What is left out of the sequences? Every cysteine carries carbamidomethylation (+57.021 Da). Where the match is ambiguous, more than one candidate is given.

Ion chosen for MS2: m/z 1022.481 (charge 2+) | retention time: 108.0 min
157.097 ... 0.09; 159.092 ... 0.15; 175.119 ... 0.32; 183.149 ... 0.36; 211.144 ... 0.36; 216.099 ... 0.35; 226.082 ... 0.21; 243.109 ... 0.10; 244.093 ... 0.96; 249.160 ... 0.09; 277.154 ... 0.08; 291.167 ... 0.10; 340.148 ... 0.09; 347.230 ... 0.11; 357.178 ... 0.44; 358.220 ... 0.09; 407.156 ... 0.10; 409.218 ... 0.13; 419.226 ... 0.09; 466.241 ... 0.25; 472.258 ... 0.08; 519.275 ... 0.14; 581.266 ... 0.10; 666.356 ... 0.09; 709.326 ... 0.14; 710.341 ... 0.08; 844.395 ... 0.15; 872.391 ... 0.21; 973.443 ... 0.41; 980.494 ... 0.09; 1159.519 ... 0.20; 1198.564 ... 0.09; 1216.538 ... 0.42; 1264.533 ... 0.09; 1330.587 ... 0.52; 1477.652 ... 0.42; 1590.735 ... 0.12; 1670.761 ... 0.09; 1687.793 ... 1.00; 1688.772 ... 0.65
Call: NELPLFNGWTYQDYQR
Confidence in the match: 0.99
Other possibilities: -
Modified residues: none
Elemental formula: C94H130N24O28
Calculated mass: 2042.9486 Da
Explained intensity: 78%
Identified fragments: 1687.793: y13, 244.093: b2, 1330.587: y10, 357.178: b3, 1216.538: y9, 1477.652: y11, 973.443: y7, 211.144: int(LP), 183.149: int(LP-CO), 216.099: a2, 175.119: y1, 466.241: y3, 872.391: y6, 226.082: b2-H2O, 1159.519: y8, 844.395: y13^2+, 159.092: W immonium, 709.326: y5, 1590.735: y12, 581.266: y4, 407.156: int(YQD), 1670.761: y13-NH3, 340.148: b3-NH3, 472.258: int(PLFN)

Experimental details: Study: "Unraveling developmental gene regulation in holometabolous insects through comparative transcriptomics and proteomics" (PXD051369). This sample is of Bombyx mori origin. Recorded for this sample: material: whole animal; time: egg, freshly laid (white); stage: egg. The digesting enzyme was trypsin. Data were collected with HCD fragmentation on Orbitrap Exploris 480.